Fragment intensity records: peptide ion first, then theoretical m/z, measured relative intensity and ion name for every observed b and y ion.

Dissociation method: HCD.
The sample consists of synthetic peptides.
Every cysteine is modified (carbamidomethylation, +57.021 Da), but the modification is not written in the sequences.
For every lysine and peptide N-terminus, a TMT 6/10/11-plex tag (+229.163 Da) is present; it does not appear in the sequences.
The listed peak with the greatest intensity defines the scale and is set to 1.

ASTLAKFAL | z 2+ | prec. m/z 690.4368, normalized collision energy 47
- 132.102 0.050 = y1
- 301.207 0.590 = b1
- 388.239 0.530 = b2
- 489.287 1.000 = b3
- 515.837 0.160 = b6^2
- 589.371 0.070 = b7^2
- 602.371 0.800 = b4
- 673.408 0.610 = b5
- 707.465 0.200 = y4
- 778.502 0.180 = y5
- 891.586 0.070 = y6
- 992.634 0.150 = y7

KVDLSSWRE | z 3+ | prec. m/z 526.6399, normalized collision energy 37
- 148.060 0.070 = y1
- 294.218 0.170 = b1^2
- 304.162 0.020 = y2
- 343.752 0.060 = b2^2
- 401.265 1.000 = b3^2
- 457.807 0.100 = b4^2
- 490.241 0.030 = y3
- 501.323 0.280 = b5^2
- 544.839 0.410 = b6^2
- 577.273 0.050 = y4
- 587.428 0.020 = b1
- 637.879 0.090 = b7^2
- 664.305 0.110 = y5
- 777.389 0.370 = y6
- 801.523 0.010 = b3
- 892.416 0.070 = y7
- 991.484 0.060 = y8
- 1001.640 0.010 = b5
- 1088.672 0.010 = b6

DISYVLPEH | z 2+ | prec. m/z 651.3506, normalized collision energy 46
- 156.077 1.000 = y1
- 285.119 0.080 = y2
- 345.197 0.500 = b1
- 382.172 0.080 = y3
- 458.281 0.310 = b2
- 545.313 0.990 = b3
- 708.377 0.630 = b4
- 807.445 0.200 = b5

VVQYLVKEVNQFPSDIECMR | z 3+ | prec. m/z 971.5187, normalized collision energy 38
- 175.119 0.569 = y1
- 306.159 0.086 = y2
- 329.239 0.931 = b1
- 428.307 0.414 = b2
- 466.190 0.276 = y3
- 556.366 0.448 = b3
- 595.233 0.121 = y4
- 644.923 0.466 = b7^2
- 708.317 1.000 = y5
- 709.445 0.604 = b8^2
- 719.429 0.293 = b4
- 758.979 0.293 = b9^2
- 816.000 0.483 = b10^2
- 832.513 0.362 = b5
- 880.030 0.672 = b11^2
- 931.581 0.155 = b6
- 953.564 0.362 = b12^2
- 1007.428 0.811 = y8
- 1103.120 0.241 = b15^2
- 1154.497 0.190 = y9
- 1292.659 0.259 = y19^2
- 1396.598 0.138 = y11